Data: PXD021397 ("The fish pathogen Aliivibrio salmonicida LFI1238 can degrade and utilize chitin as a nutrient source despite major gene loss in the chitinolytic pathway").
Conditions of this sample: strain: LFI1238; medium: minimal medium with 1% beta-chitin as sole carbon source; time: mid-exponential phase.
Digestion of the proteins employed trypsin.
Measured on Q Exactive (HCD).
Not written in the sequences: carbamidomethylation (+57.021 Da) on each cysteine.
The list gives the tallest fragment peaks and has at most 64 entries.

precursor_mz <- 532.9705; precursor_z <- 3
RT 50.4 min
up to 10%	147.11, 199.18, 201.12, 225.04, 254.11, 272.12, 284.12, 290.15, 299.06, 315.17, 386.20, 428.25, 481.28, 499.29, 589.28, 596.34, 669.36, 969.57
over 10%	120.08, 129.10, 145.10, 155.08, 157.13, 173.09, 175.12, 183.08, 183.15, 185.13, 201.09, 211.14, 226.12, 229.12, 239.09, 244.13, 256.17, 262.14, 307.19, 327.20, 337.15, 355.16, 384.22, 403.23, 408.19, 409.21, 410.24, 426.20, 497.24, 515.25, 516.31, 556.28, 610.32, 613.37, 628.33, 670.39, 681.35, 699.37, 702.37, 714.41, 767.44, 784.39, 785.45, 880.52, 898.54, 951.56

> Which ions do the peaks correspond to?
* 175.12 = y1
* 290.15 = y2
* 403.23 = y3
* 516.31 = y4
* 613.37 = y5
* 307.19 = y5^2+
* 714.41 = y6
* 785.45 = y7
* 898.54 = y8
* 969.57 = y9
* 201.09 = b2
* 272.12 = b3
* 515.25 = b6
* 628.33 = b7
* 699.37 = b8
* 386.20 = y3-NH3
* 499.29 = y4-NH3
* 596.34 = y5-NH3
* 767.44 = y7-H2O
* 384.22 = y7-H2O^2+
* 880.52 = y8-H2O
* 951.56 = y9-H2O
* 183.08 = b2-H2O
* 254.11 = b3-H2O
* 355.16 = b4-H2O
* 426.20 = b5-H2O
* 497.24 = b6-H2O
* 610.32 = b7-H2O
* 681.35 = b8-H2O
* 173.09 = a2
* 244.13 = a3
* 157.13 = internal AL-CO
* 183.15 = internal PL-CO
* 185.13 = internal AL
* 201.12 = internal LD-CO
* 211.14 = internal PL
* 229.12 = internal LD
* 256.17 = internal AAL
* 315.17 = internal AATA
* 327.20 = internal AALA

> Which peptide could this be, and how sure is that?
EAATAALAIATPLLDR
How sure: 99%
Other possibilities: n/a
Likely interfering peptide: KTTEEILDLFFDK (3+), giving y1 147.11, y2 262.14, y3 409.21, y4 556.28, b5 589.28, y5 669.36, b6 702.37, y6 784.39